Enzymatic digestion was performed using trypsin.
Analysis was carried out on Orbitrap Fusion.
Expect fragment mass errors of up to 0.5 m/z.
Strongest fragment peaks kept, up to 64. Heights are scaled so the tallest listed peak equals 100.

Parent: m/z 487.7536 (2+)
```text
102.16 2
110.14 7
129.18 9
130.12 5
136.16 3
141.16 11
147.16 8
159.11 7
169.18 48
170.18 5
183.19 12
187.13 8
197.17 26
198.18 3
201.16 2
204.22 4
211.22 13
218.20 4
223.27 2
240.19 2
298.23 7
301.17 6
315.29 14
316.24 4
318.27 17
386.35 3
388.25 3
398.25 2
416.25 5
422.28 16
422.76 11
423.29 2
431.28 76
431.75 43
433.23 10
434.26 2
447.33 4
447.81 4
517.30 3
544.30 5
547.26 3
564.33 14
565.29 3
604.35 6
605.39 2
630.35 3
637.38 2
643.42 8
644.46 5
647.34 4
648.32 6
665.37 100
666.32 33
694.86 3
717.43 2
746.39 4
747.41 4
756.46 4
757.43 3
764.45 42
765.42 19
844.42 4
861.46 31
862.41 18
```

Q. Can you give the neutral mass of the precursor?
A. Using (m/z − 1.00728) × 2, the mass is 973.493 Da.

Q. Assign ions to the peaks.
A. 147.16 y1 +K; 204.22 y2 +G; 318.27 y3 +N; 433.23 y4 +D; 564.33 y5 +M; 665.37 y6 +T; 764.45 y7 +V; 861.46 y8 +P; 431.28 y8 2+; 211.22 b2 +IP; 129.18 y1-H2O; 416.25 y4-NH3; 547.26 y5-NH3; 647.34 y6-H2O; 648.32 y6-NH3; 746.39 y7-H2O; 844.42 y8-NH3; 422.28 y8-H2O 2+; 183.19 a2; 434.26 y4 13C; 565.29 y5 13C; 666.32 y6 13C; 765.42 y7 13C; 862.41 y8 13C

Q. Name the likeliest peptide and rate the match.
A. IPVTMDNGK
Confidence: 99%